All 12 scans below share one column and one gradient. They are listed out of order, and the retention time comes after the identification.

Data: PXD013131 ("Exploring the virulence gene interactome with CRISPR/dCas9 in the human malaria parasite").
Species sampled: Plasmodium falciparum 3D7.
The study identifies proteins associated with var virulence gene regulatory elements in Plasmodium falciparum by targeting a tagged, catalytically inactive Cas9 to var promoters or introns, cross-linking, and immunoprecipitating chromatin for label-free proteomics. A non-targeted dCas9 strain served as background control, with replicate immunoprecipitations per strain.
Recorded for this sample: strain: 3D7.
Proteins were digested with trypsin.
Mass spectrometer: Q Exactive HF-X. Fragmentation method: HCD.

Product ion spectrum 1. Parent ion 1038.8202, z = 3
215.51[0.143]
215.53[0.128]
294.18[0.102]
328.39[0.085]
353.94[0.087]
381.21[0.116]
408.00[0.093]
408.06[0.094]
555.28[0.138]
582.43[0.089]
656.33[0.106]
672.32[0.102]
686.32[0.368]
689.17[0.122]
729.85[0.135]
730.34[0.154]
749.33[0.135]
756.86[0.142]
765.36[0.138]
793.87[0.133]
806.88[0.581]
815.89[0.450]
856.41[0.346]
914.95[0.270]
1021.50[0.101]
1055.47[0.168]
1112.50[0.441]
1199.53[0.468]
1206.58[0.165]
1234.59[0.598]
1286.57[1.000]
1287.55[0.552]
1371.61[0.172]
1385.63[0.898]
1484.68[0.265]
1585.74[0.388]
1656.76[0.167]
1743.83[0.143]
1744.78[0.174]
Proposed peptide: NSYNNRPSTSIHSATVVSSGGNNNTSSSFK (prob. 0.99)
Interpreted peaks:
| m/z | ion |
|---|---|
| 294.18 | y2 |
| 381.21 | y3 |
| 555.28 | y5 |
| 656.33 | y6 |
| 1055.47 | y10 |
| 1112.50 | y11 |
| 1199.53 | y12 |
| 1286.57 | y13 |
| 1385.63 | y14 |
| 1484.68 | y15 |
| 1585.74 | y16 |
| 1656.76 | y17 |
| 1743.83 | y18 |
| 749.33 | b6 |
| 1234.59 | b11 |
| 686.32 | b12(2+) |
| 729.85 | b13(2+) |
| 765.36 | b14(2+) |
| 815.89 | b15(2+) |
| 914.95 | b17(2+) |
| 756.86 | b14-NH3(2+) |
| 806.88 | b15-H2O(2+) |
| 856.41 | b16-H2O(2+) |
| 1021.50 | b20-H2O(2+) |
| 1206.58 | a11 |
Eluted at 32.6 min

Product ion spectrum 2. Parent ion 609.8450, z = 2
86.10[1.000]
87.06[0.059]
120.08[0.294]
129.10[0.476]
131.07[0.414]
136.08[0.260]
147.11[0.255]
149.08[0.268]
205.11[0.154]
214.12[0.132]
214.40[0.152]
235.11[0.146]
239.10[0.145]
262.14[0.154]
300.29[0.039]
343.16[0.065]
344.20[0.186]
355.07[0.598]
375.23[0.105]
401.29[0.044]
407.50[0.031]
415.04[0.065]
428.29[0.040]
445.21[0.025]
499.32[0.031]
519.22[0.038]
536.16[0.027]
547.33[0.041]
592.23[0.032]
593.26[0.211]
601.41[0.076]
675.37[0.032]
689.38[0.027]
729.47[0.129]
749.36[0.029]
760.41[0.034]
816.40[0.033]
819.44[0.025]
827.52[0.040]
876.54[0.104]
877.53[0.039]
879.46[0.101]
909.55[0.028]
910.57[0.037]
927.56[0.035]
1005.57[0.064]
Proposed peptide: VNEFQSILIR (prob. 0.98)
Interpreted peaks:
| m/z | ion |
|---|---|
| 401.29 | y3 |
| 601.41 | y5 |
| 729.47 | y6 |
| 876.54 | y7 |
| 1005.57 | y8 |
| 214.12 | b2 |
| 343.16 | b3 |
| 519.22 | internal NEFQ |
| 86.10 | imm L/I |
| 87.06 | imm N |
| 120.08 | imm F |
Eluted at 64.2 min

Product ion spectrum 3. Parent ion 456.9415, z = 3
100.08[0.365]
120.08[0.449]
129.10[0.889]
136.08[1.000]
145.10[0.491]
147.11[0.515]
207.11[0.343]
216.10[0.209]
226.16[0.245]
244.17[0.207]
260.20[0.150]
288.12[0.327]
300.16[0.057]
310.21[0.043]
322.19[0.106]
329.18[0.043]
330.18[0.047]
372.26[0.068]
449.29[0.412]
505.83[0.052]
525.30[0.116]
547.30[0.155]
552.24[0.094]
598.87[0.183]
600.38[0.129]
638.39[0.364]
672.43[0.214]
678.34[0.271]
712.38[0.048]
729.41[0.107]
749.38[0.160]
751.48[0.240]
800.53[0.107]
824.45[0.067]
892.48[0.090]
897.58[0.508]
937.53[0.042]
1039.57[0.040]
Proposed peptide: ATDALPKGELLIK (prob. 0.99)
Interpreted peaks:
| m/z | ion |
|---|---|
| 147.11 | y1 |
| 260.20 | y2 |
| 672.43 | y6 |
| 800.53 | y7 |
| 897.58 | y8 |
| 449.29 | y8(2+) |
| 505.83 | y9(2+) |
| 598.87 | y11(2+) |
| 288.12 | b3 |
| 129.10 | y1-H2O |
| 145.10 | a2 |
| 300.16 | internal DAL |
| 525.30 | internal PKGEL |
| 638.39 | internal PKGELL |
Eluted at 47.4 min

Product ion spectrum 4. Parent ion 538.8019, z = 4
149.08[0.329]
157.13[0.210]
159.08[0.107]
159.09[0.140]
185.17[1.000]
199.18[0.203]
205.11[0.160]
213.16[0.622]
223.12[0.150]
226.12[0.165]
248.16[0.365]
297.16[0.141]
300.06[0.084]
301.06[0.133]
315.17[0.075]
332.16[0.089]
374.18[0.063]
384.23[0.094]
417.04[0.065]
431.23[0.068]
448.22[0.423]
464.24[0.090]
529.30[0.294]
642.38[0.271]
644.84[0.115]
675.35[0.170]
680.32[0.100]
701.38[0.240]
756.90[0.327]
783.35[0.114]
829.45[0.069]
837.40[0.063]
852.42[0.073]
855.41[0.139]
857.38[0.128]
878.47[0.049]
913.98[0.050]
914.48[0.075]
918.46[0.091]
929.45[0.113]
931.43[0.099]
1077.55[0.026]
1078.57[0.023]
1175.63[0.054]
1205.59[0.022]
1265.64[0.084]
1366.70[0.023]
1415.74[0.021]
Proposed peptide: IVLADKPPIQEENKITDTK (prob. 0.99)
Interpreted peaks:
| m/z | ion |
|---|---|
| 248.16 | y2 |
| 464.24 | y4 |
| 1077.55 | y9 |
| 1205.59 | y10 |
| 1415.74 | y12 |
| 756.90 | y13(2+) |
| 878.47 | y15(2+) |
| 913.98 | y16(2+) |
| 213.16 | b2 |
| 185.17 | a2 |
| 315.17 | internal ADK |
Eluted at 42.6 min

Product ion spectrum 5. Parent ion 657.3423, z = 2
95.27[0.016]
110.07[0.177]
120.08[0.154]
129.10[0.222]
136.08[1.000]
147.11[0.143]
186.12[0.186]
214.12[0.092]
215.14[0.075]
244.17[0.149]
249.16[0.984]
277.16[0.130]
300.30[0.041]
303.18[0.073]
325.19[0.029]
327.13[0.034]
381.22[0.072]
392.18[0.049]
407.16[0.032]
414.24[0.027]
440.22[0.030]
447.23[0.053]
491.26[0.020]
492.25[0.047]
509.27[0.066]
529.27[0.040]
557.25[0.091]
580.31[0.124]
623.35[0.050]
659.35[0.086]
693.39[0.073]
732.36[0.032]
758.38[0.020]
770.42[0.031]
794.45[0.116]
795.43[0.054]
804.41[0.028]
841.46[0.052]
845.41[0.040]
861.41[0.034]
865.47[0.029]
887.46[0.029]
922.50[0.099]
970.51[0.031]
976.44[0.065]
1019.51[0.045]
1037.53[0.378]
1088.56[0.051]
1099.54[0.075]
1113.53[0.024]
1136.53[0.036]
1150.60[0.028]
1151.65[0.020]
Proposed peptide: YIDGATLAQFSK (prob. 0.99)
Interpreted peaks:
| m/z | ion |
|---|---|
| 147.11 | y1 |
| 381.22 | y3 |
| 509.27 | y4 |
| 580.31 | y5 |
| 693.39 | y6 |
| 794.45 | y7 |
| 865.47 | y8 |
| 922.50 | y9 |
| 1037.53 | y10 |
| 1150.60 | y11 |
| 277.16 | b2 |
| 392.18 | b3 |
| 129.10 | y1-H2O |
| 491.26 | y4-H2O |
| 492.25 | y4-NH3 |
| 1019.51 | y10-H2O |
| 249.16 | a2 |
| 215.14 | internal TL |
| 414.24 | internal TLAQ |
| 120.08 | imm F |
| 136.08 | imm Y |
Likely interfering peptide: NVEEAFLYTAR, charge 2, m/z 656.83; its peaks: b2 214.12, y5 623.35, y6 770.42, y7 841.46, y8 970.51, y9 1099.54
Eluted at 59.0 min

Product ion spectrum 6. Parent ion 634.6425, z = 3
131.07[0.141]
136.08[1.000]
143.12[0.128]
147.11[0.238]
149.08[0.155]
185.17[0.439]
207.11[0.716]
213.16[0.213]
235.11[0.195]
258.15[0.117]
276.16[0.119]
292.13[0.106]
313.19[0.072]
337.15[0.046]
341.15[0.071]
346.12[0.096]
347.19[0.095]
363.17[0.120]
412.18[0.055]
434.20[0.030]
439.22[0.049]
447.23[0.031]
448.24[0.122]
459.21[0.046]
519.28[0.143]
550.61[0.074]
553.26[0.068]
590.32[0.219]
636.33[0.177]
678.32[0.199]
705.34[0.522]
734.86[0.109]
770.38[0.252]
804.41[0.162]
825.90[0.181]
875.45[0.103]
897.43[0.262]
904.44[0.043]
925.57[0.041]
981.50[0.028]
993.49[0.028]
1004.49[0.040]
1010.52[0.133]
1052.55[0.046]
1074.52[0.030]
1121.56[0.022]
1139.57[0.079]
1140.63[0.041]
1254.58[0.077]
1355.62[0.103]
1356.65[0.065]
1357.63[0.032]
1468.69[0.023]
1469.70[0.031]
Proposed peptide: AYQALTDEISKENYEK (prob. 0.99)
Interpreted peaks:
| m/z | ion |
|---|---|
| 147.11 | y1 |
| 276.16 | y2 |
| 439.22 | y3 |
| 553.26 | y4 |
| 897.43 | y7 |
| 1010.52 | y8 |
| 1139.57 | y9 |
| 1254.58 | y10 |
| 1355.62 | y11 |
| 678.32 | y11(2+) |
| 734.86 | y12(2+) |
| 770.38 | y13(2+) |
| 235.11 | b2 |
| 363.17 | b3 |
| 434.20 | b4 |
| 258.15 | y2-H2O |
| 993.49 | y8-NH3 |
| 1121.56 | y9-H2O |
| 825.90 | y14-NH3(2+) |
| 1074.52 | b10-H2O |
| 207.11 | a2 |
| 292.13 | internal YQ |
| 313.19 | internal QAL |
| 346.12 | internal TDE |
| 459.21 | internal LTDE |
| 136.08 | imm Y |
Eluted at 45.4 min

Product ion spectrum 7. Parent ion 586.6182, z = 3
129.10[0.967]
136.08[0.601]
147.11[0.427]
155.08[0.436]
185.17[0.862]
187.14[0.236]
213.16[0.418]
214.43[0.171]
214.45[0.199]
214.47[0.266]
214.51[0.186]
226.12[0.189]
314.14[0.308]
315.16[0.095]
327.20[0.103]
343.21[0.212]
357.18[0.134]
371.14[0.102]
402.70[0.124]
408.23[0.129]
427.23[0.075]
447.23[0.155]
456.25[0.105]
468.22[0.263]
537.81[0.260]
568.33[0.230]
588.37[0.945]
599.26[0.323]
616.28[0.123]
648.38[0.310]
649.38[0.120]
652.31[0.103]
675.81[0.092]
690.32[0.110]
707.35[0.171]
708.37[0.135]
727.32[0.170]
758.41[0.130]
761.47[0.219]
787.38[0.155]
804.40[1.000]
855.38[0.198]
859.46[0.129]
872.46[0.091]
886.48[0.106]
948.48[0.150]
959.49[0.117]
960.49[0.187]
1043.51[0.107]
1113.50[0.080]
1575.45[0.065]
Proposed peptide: NPQQMQQVPQGNNFK (prob. 0.99)
Interpreted peaks:
| m/z | ion |
|---|---|
| 147.11 | y1 |
| 408.23 | y3 |
| 707.35 | y6 |
| 804.40 | y7 |
| 402.70 | y7(2+) |
| 468.22 | b4 |
| 599.26 | b5 |
| 727.32 | b6 |
| 855.38 | b7 |
| 129.10 | y1-H2O |
| 690.32 | y6-NH3 |
| 787.38 | y7-NH3 |
Eluted at 37.0 min

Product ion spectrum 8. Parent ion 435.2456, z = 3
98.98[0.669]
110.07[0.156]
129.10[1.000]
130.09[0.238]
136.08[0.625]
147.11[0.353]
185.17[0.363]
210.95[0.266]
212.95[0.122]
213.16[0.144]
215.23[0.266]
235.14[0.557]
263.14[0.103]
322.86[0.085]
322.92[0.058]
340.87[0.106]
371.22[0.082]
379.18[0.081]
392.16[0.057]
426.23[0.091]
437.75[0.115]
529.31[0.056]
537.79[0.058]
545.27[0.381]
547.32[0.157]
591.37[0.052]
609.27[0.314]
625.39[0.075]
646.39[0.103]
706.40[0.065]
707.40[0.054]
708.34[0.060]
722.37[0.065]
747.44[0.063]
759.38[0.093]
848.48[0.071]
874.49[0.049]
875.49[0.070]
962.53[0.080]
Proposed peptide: VIENTTVGTNKK (prob. 0.99)
Interpreted peaks:
| m/z | ion |
|---|---|
| 147.11 | y1 |
| 547.32 | y5 |
| 646.39 | y6 |
| 747.44 | y7 |
| 848.48 | y8 |
| 962.53 | y9 |
| 213.16 | b2 |
| 129.10 | y1-H2O |
| 130.09 | y1-NH3 |
| 529.31 | y5-H2O |
| 185.17 | a2 |
Eluted at 20.2 min

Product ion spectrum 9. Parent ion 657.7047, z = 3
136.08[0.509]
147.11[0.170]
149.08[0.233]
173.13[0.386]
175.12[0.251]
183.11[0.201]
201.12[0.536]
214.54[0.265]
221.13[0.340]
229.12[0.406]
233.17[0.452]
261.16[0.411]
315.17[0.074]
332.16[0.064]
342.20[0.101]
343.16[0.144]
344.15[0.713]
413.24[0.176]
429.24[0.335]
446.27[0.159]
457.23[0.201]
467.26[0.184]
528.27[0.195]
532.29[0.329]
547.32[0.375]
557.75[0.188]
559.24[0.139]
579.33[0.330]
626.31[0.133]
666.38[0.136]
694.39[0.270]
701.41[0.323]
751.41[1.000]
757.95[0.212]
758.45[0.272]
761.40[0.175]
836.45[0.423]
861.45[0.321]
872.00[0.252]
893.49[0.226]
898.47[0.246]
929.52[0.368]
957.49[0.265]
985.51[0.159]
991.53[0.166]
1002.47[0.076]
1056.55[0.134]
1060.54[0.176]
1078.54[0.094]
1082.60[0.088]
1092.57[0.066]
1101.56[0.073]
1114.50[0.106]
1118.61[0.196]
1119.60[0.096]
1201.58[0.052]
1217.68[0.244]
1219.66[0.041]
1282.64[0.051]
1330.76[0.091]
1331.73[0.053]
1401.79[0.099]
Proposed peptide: IDDIIAIVEKEESIKQK (prob. 0.99)
Interpreted peaks:
| m/z | ion |
|---|---|
| 147.11 | y1 |
| 1118.61 | y9 |
| 1217.68 | y10 |
| 1330.76 | y11 |
| 1401.79 | y12 |
| 701.41 | y12(2+) |
| 757.95 | y13(2+) |
| 872.00 | y15(2+) |
| 929.52 | y16(2+) |
| 229.12 | b2 |
| 344.15 | b3 |
| 457.23 | b4 |
| 201.12 | a2 |
| 342.20 | internal DII |
| 413.24 | internal DIIA |
| 758.45 | y13(2+) iso1 |
Eluted at 64.7 min

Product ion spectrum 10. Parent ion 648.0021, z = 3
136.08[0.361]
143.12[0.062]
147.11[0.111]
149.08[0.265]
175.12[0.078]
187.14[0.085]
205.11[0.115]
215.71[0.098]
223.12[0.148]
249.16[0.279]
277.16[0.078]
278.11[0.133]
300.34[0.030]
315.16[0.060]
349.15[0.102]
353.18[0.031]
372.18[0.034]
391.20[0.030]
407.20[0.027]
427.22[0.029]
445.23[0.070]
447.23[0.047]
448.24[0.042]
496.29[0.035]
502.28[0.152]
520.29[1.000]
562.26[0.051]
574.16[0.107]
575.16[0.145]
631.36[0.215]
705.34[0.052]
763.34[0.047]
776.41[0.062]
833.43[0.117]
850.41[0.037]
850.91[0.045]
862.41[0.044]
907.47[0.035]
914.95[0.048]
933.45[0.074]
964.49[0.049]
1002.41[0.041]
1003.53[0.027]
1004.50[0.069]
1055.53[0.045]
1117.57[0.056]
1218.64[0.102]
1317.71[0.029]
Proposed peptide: IYNYAVTLNNKDKEEK (prob. 0.99)
Interpreted peaks:
| m/z | ion |
|---|---|
| 147.11 | y1 |
| 776.41 | y6 |
| 1004.50 | y8 |
| 1117.57 | y9 |
| 1218.64 | y10 |
| 1317.71 | y11 |
| 833.43 | y14(2+) |
| 914.95 | y15(2+) |
| 277.16 | b2 |
| 391.20 | b3 |
| 249.16 | a2 |
| 349.15 | internal NYA |
| 136.08 | imm Y |
Eluted at 32.4 min

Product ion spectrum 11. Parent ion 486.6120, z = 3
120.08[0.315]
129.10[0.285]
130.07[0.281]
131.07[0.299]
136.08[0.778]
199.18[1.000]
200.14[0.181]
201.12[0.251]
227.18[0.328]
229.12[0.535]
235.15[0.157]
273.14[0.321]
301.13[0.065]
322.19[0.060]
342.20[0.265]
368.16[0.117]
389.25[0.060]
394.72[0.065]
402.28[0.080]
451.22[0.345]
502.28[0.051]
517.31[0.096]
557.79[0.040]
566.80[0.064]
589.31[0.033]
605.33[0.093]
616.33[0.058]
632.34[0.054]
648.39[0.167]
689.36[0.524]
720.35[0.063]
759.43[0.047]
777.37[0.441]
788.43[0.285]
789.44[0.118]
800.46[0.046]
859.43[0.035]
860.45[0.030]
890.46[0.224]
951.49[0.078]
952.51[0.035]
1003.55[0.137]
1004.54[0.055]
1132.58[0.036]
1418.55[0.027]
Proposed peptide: LIVELIGDSEKNK (prob. 0.99)
Interpreted peaks:
| m/z | ion |
|---|---|
| 389.25 | y3 |
| 605.33 | y5 |
| 720.35 | y6 |
| 777.37 | y7 |
| 890.46 | y8 |
| 1003.55 | y9 |
| 502.28 | y9(2+) |
| 566.80 | y10(2+) |
| 616.33 | y11(2+) |
| 227.18 | b2 |
| 129.10 | y1-H2O |
| 557.79 | y10-H2O(2+) |
| 199.18 | a2 |
| 342.20 | internal IVE |
Likely interfering peptide: NWGFYVGDDVKR, charge 3, m/z 485.91; its peaks: b2 301.13, y3 402.28, y4 517.31, y5 632.34, y6 689.36, y7 788.43, y8 951.49
Eluted at 53.0 min

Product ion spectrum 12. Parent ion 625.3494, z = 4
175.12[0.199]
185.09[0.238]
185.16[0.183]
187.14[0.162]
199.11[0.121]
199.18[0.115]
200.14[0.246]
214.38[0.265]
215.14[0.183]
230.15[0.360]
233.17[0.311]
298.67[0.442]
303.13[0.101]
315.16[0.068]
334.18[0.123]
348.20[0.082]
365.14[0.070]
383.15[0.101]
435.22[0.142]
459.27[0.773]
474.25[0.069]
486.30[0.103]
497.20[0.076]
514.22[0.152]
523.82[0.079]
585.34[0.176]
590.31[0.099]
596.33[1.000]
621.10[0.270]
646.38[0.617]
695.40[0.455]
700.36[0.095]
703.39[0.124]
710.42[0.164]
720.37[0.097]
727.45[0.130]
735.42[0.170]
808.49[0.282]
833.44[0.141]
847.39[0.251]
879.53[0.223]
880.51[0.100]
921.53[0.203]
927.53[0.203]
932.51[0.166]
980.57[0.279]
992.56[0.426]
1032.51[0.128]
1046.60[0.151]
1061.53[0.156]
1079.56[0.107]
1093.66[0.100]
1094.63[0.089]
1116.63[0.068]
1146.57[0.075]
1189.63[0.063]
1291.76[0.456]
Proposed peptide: QTTSNIGYLTKPTLTALVHGLNR (prob. 0.99)
Interpreted peaks:
| m/z | ion |
|---|---|
| 175.12 | y1 |
| 459.27 | y4 |
| 596.33 | y5 |
| 298.67 | y5(2+) |
| 695.40 | y6 |
| 348.20 | y6(2+) |
| 808.49 | y7 |
| 879.53 | y8 |
| 980.57 | y9 |
| 1093.66 | y10 |
| 1291.76 | y12 |
| 646.38 | y12(2+) |
| 710.42 | y13(2+) |
| 927.53 | y17(2+) |
| 1079.56 | b10 |
| 514.22 | b5-H2O |
| 847.39 | b8-H2O |
| 1061.53 | b10-H2O |
| 1189.63 | b11-H2O |
| 621.10 | parent-NH3(4+) |
| 187.14 | internal LT-CO |
| 199.11 | internal PT |
| 215.14 | internal LT |
| 230.15 | internal TK |
| 303.13 | internal TSN |
| 315.16 | internal SNI |
| 334.18 | internal IGY |
| 435.22 | internal GYLT |
Eluted at 66.1 min